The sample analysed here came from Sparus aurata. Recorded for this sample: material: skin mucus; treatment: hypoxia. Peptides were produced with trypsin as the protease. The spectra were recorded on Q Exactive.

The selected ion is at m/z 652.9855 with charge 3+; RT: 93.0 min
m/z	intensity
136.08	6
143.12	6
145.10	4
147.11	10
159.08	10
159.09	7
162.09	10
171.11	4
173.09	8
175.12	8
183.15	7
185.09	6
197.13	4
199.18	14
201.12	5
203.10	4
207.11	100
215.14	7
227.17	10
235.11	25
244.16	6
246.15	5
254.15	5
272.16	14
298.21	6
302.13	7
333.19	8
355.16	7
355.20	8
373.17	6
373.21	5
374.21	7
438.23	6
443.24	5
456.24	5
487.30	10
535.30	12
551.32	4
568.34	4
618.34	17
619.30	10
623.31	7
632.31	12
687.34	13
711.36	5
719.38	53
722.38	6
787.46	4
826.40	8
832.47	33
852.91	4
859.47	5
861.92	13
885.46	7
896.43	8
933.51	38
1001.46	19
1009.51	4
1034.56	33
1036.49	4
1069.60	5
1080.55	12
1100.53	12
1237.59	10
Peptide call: SFATEAIHVGQEPEQWK
ID confidence: firm, 99%
Also possible: none found
Modified residues: none | Elemental formula: C88H129N23O28 | Matched intensity: 37% | Bonds covered: 9 of 16 | Species: Sparus aurata
Interpreted peaks:
- 147.11: y1
- 333.19: y2
- 687.34: y5
- 1001.46: y8
- 1100.53: y9
- 1237.59: y10
- 619.30: y10²⁺
- 711.36: y12²⁺
- 826.40: y14²⁺
- 861.92: y15²⁺
- 235.11: b2
- 443.24: y3-H2O
- 852.91: y15-H2O²⁺
- 207.11: a2
- 302.13: int ATE
- 355.16: int QEP
- 373.17: int ATEA
- 159.09: Imm-W